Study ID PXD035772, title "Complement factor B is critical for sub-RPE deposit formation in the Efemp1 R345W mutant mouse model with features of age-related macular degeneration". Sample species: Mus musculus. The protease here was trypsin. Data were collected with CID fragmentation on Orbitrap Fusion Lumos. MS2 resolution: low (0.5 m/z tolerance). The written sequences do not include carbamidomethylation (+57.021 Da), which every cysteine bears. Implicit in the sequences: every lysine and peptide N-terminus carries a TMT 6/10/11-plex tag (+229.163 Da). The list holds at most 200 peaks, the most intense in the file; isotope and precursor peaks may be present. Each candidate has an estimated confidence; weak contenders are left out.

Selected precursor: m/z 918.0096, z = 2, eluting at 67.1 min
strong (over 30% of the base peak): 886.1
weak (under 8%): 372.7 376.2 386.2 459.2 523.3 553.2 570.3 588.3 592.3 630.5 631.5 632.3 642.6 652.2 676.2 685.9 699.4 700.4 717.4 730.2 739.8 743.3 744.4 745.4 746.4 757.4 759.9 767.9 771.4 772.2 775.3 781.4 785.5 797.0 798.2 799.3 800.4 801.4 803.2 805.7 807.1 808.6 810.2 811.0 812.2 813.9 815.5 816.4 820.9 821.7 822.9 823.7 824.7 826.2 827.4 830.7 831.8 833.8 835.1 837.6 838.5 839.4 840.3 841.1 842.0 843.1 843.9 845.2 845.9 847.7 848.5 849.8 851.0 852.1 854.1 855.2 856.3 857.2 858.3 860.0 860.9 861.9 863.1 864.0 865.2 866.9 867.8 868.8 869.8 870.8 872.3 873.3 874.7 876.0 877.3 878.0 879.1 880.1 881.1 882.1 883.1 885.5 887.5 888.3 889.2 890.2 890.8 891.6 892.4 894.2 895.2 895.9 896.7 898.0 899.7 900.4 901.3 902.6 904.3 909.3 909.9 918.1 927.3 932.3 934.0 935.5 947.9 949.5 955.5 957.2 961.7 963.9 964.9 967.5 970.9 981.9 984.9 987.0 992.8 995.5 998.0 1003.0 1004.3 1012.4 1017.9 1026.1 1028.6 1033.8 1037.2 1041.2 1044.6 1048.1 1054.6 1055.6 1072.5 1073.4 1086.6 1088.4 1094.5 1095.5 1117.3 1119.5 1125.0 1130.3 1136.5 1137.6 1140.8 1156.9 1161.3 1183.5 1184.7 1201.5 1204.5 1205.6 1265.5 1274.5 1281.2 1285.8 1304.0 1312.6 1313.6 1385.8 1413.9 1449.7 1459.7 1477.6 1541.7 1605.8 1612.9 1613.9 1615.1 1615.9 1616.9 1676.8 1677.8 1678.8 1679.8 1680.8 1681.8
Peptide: RALEQQVEEM(ox)K
P(correct): 90%
Formula: C72[13C]8H137N19[15N]2O25S | Calculated mass: 1834.0024 Da | Precursor mass error: +1.2 ppm | From protein: Myosin-9 (Myh9, Q8VDD5) | Location: 1528-1538 | Observed mass: 1834.005 Da | Order not shown by the fragments: R1-E9, M10-K11
Matched peaks: b9 (1312.6) | b9 iso1 (1313.6)